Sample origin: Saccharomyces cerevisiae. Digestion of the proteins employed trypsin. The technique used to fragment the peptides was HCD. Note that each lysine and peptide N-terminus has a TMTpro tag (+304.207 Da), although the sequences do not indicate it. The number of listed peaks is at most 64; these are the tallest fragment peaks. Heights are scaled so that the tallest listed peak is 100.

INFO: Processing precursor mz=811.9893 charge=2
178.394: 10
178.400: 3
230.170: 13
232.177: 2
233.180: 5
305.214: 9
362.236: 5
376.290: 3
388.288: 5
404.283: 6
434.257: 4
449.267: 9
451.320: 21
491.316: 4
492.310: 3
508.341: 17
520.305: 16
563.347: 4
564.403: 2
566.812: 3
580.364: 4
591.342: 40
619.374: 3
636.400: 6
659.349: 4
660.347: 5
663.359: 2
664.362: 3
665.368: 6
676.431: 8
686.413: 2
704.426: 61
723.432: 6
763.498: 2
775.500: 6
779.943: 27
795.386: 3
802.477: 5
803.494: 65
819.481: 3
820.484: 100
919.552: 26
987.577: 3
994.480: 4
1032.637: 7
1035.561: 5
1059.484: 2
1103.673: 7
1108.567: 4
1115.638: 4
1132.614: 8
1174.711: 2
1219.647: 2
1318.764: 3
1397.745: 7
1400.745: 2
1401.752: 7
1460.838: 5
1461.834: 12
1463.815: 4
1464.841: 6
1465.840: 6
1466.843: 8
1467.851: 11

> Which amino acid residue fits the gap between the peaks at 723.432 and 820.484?
Taking the difference yields 97.052, in agreement with proline (P), residue mass 97.053.

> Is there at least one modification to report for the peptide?
No, none to report.

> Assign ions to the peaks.
- 451.32: y1+ +K
- 508.34: y2+ +G
- 636.40: y3+ +Q
- 723.43: y4+ +S
- 820.48: y5+ +P
- 919.55: y6+ +V
- 1032.64: y7+ +I
- 1103.67: y8+ +A
- 1174.71: y9+ +A
- 362.24: b1+ +G
- 449.27: b2+ +S
- 520.31: b3+ +A
- 591.34: b4+ +A
- 704.43: b5+ +I
- 803.49: b6+ +V
- 987.58: b8+ +PS
- 1115.64: b9+ +Q
- 491.32: y2-NH3+
- 619.37: y3-NH3+
- 802.48: y5-H2O+
- 686.41: b5-H2O+
- 492.31: a3+
- 563.35: a4+
- 676.43: a5+
- 775.50: a6+
- 305.21: intact tag

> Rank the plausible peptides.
{"GSAAIVPSQGK": 0.99}

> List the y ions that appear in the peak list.
y1, y2, y3, y4, y5, y6, y7, y8 and y9.

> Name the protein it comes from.
Nucleolar protein 13 (NOP13, P53883), residues 388 to 398.